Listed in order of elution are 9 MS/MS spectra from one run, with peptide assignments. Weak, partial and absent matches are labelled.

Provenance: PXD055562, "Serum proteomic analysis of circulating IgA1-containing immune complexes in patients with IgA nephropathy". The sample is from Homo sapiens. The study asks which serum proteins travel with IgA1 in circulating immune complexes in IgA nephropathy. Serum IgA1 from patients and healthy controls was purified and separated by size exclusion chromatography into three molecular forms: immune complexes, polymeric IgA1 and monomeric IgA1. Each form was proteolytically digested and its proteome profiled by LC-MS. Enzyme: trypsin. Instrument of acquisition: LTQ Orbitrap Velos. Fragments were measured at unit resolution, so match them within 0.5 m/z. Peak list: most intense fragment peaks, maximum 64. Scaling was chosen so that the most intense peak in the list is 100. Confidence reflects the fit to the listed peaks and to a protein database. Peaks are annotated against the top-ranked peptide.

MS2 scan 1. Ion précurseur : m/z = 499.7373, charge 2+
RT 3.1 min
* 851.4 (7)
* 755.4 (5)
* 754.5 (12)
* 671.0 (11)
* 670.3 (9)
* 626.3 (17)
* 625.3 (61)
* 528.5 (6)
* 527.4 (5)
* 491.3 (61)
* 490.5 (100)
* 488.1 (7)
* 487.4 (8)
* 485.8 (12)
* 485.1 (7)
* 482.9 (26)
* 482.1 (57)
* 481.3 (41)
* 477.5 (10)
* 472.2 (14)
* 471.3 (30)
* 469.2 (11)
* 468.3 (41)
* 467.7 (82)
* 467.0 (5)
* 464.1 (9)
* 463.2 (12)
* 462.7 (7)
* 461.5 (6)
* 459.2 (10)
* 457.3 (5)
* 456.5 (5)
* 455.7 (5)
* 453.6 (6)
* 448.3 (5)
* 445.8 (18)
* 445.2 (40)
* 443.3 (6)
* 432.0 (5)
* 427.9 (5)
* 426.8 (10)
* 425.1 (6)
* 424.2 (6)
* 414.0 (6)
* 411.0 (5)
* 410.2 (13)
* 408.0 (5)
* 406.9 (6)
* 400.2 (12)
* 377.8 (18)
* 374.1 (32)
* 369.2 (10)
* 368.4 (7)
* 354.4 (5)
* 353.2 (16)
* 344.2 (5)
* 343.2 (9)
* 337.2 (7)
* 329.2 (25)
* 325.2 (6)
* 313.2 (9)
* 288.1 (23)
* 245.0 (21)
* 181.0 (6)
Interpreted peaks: y3 (329.2), y4 (400.2), y6 (625.3), y6(2+) (313.2), y7 (754.5), y7(2+) (377.8), y8 (851.4), b2 (245.0), b3 (374.1), b4 (471.3), b6 (670.3), parent-18(2+) (490.5), y6 iso1 (626.3), y7 iso1 (755.4)
Candidates:
#1 M[Oxidation]PEPQAPGR | 90%

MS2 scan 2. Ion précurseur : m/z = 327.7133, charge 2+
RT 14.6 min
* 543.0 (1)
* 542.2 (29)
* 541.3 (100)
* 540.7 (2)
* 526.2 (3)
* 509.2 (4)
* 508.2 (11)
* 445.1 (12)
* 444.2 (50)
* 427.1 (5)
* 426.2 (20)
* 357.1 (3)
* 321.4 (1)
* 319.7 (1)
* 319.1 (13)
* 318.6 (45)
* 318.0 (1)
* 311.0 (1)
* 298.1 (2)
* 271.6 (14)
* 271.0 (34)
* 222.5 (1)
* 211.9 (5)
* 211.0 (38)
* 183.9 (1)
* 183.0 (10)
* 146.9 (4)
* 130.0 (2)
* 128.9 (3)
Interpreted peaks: no ion series assigned
Candidates: no reliable match

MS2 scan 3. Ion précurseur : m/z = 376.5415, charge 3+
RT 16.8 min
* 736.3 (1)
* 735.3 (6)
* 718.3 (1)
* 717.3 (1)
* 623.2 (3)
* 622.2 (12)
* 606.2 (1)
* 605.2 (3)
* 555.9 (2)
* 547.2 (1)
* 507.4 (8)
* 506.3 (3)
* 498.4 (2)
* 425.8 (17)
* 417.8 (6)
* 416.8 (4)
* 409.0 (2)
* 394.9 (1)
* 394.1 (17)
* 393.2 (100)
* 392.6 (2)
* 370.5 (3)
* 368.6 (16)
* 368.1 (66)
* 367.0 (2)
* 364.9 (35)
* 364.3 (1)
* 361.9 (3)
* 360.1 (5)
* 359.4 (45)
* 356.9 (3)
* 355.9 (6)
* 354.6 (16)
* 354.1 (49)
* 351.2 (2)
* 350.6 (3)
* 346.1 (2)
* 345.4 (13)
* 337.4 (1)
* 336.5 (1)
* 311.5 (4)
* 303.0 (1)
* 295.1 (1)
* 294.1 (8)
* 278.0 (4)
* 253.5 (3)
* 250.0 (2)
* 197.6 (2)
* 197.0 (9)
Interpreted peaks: y2 (294.1), y3 (393.2), y3(2+) (197.0), y4 (506.3), y4(2+) (253.5), y7(2+) (425.8), y8(2+) (507.4), b2 (278.0), b5 (622.2), b5(2+) (311.5), b6 (735.3), b6(2+) (368.1), b7(2+) (417.8), b5-17 (605.2), b6-18(2+) (359.4), a2 (250.0), y3 iso1 (394.1), b5-17 iso1 (606.2), b5 iso1 (623.2), b6 iso1 (736.3)
Candidates:
#1 NYKDTIVFK | 99%

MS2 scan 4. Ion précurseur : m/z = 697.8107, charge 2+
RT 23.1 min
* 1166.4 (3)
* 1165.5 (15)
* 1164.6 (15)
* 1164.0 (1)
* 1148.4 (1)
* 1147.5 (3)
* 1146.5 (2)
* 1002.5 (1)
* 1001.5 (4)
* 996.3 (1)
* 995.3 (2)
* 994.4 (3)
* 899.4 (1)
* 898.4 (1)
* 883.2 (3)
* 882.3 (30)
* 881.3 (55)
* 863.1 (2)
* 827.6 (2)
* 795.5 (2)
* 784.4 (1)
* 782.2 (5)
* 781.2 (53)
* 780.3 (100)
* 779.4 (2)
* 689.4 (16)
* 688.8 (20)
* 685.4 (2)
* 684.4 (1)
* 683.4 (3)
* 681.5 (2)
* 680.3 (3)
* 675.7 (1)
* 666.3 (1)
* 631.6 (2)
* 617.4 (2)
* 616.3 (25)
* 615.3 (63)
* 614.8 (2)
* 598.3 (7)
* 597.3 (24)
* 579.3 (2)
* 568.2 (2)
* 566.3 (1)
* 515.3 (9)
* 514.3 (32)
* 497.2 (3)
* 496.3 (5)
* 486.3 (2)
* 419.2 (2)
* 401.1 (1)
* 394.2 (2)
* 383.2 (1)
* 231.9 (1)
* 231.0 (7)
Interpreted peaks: y2 (231.0), y3 (394.2), y6 (683.4), y7 (780.3), y8 (881.3), y9 (994.4), b5 (514.3), b6 (615.3), b8 (827.6), b9 (898.4), b10 (1001.5), b11 (1164.6), b5-18 (496.3), b6-18 (597.3), b11-17 (1147.5), a5 (486.3), parent-18(2+) (688.8), b5 iso1 (515.3), b6 iso1 (616.3), y7 iso1 (781.2), y8 iso1 (882.3), y9 iso1 (995.3), b10 iso1 (1002.5)
Candidates:
#1 VETALTPDACYPD | 99%

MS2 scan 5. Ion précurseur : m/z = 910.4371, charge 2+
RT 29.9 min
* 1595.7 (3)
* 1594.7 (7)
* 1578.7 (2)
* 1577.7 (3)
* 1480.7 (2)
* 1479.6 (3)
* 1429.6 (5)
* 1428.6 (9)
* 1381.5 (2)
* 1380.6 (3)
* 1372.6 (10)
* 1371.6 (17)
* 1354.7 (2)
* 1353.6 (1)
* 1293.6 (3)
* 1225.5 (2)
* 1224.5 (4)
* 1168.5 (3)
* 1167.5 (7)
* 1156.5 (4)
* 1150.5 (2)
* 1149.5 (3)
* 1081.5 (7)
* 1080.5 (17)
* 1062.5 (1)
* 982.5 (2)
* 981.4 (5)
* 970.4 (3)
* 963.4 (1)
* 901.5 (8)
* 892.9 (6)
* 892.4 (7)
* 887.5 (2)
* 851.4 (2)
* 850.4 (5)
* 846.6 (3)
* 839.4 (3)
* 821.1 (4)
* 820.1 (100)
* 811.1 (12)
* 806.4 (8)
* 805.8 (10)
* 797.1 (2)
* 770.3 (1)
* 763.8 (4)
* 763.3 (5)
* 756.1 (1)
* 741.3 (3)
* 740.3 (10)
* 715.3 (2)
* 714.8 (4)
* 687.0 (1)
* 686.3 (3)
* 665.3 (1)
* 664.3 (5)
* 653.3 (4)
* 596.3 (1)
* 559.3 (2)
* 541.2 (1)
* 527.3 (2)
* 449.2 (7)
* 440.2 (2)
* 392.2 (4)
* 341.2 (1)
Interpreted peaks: y3 (392.2), y4 (449.2), y5 (596.3), y6 (653.3), y7 (740.3), y8 (839.4), y9 (970.4), y11 (1156.5), y12 (1293.6), y13 (1380.6), y14 (1479.6), y15 (1594.7), y16(2+) (846.6), b3 (341.2), b4 (440.2), b5 (527.3), b6 (664.3), b8 (850.4), b9 (981.4), b10 (1080.5), b11 (1167.5), b12 (1224.5), b13 (1371.6), b13(2+) (686.3), b14 (1428.6), b14(2+) (714.8), b15(2+) (763.3), b16(2+) (820.1), b9-18 (963.4), b10-18 (1062.5), b11-18 (1149.5), b13-18 (1353.6), b13-17 (1354.7), b16-18(2+) (811.1), parent-18(2+) (901.5), b6 iso1 (665.3), y7 iso1 (741.3), b8 iso1 (851.4), b9 iso1 (982.5), b11 iso1 (1168.5), b12 iso1 (1225.5), b13 iso1 (1372.6), y13 iso1 (1381.5), b14 iso1 (1429.6), y14 iso1 (1480.7), y15 iso1 (1595.7)
Candidates:
#1 KPDVSHGEMVSGFGPIY | 99%

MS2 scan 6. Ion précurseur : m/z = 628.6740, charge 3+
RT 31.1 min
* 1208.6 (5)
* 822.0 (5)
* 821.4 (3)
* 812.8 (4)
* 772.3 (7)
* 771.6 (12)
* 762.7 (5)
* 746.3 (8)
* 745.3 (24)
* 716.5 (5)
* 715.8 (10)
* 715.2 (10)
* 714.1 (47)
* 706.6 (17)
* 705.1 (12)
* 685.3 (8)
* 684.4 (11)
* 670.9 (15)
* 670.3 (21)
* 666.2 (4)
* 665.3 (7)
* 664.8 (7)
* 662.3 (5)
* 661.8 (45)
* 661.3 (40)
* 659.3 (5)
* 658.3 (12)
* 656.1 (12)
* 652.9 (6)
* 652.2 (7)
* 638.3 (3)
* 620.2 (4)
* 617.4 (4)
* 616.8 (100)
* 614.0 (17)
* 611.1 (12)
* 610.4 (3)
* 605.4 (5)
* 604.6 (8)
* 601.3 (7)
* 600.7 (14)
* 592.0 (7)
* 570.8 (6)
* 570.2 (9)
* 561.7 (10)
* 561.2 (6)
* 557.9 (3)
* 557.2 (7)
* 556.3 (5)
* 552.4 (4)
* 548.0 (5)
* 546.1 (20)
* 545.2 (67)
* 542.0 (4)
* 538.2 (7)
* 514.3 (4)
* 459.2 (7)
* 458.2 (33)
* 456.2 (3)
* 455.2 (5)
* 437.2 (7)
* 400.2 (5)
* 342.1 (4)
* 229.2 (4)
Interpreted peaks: no ion series assigned
Candidates: none found

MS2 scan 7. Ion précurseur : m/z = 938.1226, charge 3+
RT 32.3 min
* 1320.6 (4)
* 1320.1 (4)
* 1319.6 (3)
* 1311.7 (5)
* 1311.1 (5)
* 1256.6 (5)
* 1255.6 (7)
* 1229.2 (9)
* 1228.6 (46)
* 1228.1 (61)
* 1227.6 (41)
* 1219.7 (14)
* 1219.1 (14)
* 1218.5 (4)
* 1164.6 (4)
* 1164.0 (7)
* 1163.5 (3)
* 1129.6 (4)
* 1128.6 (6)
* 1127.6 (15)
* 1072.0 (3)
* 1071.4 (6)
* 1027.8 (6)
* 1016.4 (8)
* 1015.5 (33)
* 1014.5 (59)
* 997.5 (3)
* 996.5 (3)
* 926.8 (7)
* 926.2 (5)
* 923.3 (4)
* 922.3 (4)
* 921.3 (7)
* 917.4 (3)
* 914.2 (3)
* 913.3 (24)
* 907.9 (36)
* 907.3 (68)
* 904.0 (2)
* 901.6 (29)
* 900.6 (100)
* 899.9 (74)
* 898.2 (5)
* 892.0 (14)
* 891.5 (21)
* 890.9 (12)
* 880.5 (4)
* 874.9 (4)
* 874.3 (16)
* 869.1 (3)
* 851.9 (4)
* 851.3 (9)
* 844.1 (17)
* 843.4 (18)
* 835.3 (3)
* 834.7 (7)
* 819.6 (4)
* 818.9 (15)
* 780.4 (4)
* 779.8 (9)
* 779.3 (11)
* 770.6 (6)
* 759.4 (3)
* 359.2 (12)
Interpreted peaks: y4 (359.2), y8 (759.4), y10 (917.4), y11 (1014.5), y12 (1127.6), b15(2+) (779.3), b17(2+) (899.9), b20(2+) (1027.8), b23(2+) (1163.5), b24(2+) (1228.1), b26(2+) (1319.6), y11-18 (996.5), b17-18(2+) (890.9), b16(2+) or y9-17 (843.4), b24-17(2+) or b24-18(2+) (1219.1), y11 iso1 (1015.5), y12 iso1 (1128.6)
Candidates:
#1 TPFVTHPGYDTGNGIQLPGTSGQQPSVG | 90%

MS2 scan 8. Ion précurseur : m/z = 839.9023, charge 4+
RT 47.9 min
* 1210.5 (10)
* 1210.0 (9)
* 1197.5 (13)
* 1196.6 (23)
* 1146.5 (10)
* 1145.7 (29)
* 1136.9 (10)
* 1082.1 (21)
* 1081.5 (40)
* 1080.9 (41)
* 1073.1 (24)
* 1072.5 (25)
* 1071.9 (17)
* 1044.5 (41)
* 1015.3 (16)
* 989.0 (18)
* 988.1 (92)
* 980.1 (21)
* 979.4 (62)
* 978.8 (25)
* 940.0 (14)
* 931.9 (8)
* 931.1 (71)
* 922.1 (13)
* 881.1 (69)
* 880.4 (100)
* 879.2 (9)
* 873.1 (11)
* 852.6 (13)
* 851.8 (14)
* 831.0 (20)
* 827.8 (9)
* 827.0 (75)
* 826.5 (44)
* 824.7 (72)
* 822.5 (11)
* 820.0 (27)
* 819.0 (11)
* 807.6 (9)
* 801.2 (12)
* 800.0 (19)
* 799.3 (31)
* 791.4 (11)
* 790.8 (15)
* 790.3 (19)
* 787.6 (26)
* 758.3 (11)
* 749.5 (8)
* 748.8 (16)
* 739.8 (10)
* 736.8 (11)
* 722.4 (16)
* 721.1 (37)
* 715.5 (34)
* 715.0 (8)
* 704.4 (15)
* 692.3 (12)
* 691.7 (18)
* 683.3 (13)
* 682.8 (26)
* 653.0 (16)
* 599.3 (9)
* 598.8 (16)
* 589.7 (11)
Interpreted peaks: y15(2+) (851.8), y16(2+) (880.4), y17(2+) (931.1), y18(2+) (988.1), y19(2+) (1080.9), y19(3+) (721.1), y20(2+) (1145.7), y21(2+) (1210.0), b7 (722.4), b11 (1196.6), b11(2+) (598.8), b14(2+) (799.3), b7-18 (704.4), b11 iso1 (1197.5)
Candidates:
#1 AHSILTVSEEEWNTGETYTCVVAHEALPNR | 90%

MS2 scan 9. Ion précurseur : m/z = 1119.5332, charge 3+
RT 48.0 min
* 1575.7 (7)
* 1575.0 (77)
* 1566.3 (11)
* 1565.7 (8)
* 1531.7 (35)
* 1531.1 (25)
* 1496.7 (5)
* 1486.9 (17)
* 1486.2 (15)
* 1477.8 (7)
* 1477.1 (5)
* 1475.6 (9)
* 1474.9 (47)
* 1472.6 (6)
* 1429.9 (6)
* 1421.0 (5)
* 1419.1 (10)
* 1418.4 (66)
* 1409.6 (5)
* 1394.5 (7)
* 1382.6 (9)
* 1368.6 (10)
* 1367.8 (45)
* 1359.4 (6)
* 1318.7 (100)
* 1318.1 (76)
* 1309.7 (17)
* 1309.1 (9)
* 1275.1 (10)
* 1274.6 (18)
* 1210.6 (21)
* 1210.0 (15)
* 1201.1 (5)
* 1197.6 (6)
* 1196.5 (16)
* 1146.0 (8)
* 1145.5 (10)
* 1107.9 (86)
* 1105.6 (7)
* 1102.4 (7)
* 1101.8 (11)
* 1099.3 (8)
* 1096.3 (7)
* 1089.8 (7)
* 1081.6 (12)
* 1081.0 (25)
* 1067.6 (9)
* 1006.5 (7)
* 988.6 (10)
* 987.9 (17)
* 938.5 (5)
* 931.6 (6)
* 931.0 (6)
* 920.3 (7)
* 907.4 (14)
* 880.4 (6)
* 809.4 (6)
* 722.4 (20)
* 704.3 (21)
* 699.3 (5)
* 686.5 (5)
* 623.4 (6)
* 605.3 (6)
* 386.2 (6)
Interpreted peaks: y3 (386.2), y6 (699.3), y8 (907.4), y9 (1006.5), y10 (1105.6), y12 (1309.7), y13 (1472.6), y16(2+) (880.4), y17(2+) (931.0), y18(2+) (987.9), y19(2+) (1081.0), y20(2+) (1145.5), y21(2+) (1210.0), y22(2+) (1274.6), y23(2+) (1318.1), y24(2+) (1367.8), y25(2+) (1418.4), y26(2+) (1474.9), y27(2+) (1531.7), y28(2+) (1575.0), b6 (623.4), b7 (722.4), b8 (809.4), b9 (938.5), b10 (1067.6), b11 (1196.5), b12 (1382.6), b13 (1496.7), b26(2+) (1429.9), b27(2+) (1486.2), y21-18(2+) (1201.1), y23-18(2+) (1309.1), y28-18(2+) (1565.7), b7-18 (704.3), b9-18 (920.3), b27-18(2+) (1477.1), b11 iso1 (1197.6)
Candidates:
#1 AHSILTVSEEEWNTGETYTCVVAHEALPNR | 99%